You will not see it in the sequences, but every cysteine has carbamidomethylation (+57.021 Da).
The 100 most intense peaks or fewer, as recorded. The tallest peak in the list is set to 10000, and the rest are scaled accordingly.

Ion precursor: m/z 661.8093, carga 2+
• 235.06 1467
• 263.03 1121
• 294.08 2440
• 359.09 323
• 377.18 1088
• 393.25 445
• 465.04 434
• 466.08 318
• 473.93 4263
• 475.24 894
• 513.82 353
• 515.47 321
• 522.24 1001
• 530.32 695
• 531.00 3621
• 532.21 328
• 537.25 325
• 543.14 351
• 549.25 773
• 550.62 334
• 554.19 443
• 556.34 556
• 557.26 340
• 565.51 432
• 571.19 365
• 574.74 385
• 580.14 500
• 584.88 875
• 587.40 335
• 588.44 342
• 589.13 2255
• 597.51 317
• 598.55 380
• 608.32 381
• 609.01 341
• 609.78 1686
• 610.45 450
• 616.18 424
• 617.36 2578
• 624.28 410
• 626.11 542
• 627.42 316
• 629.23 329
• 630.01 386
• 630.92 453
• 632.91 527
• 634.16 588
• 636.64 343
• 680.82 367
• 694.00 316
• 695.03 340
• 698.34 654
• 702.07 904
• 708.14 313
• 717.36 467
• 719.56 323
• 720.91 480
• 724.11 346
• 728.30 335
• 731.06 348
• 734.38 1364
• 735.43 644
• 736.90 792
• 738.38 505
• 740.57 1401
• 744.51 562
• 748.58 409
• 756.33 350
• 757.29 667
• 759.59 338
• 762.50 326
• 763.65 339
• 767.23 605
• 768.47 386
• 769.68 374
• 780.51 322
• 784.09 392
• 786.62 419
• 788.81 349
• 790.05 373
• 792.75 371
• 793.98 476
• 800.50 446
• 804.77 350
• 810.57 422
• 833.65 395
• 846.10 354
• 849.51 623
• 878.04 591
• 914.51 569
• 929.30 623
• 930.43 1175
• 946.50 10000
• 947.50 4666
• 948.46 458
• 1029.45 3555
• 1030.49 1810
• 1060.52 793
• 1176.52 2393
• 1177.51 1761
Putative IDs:
* DFNPDANRVFQ (confident)
Formula: C58H83N17O19
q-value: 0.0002
From protein: Protein bcp1 (bcp1, O74907)
Species: Schizosaccharomyces pombe
Precursor neutral mass: 1321.604 Da
Stretches of unproven order: D1-F2, P4-D5, A6-N7
Peak assignments: 946.50 -> y_8 | 947.50 -> y_8 isotope | 473.93 -> y_8 2+ | 531.00 -> y_9 2+ | 1029.45 -> b_9 | 294.08 -> y_2 | 1176.52 -> b_10 | 589.13 -> b_5 | 1030.49 -> b_9 isotope | 1177.51 -> b_10 isotope | 235.06 -> a_2 | 734.38 -> y_6 | 930.43 -> b_8 | 263.03 -> b_2 | 377.18 -> b_3 | 1060.52 -> y_9 | 549.25 -> y_4 | 757.29 -> b_7-NH3 | 735.43 -> y_6 isotope | 717.36 -> y_6-NH3 | 393.25 -> y_3 | 571.19 -> b_5-H2O | 756.33 -> b_7-H2O | 359.09 -> b_3-H2O

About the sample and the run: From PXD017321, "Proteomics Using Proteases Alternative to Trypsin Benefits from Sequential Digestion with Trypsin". The sample was prepared from Schizosaccharomyces pombe OY26. The sample: strain: oy26; material: whole cell lysate; extract: in-gel digest with AspN. Proteolytic enzyme: Asp-N. Note that the data were acquired on LTQ Orbitrap Elite with CID fragmentation. Low-resolution MS/MS; allow 0.5 m/z on fragment masses.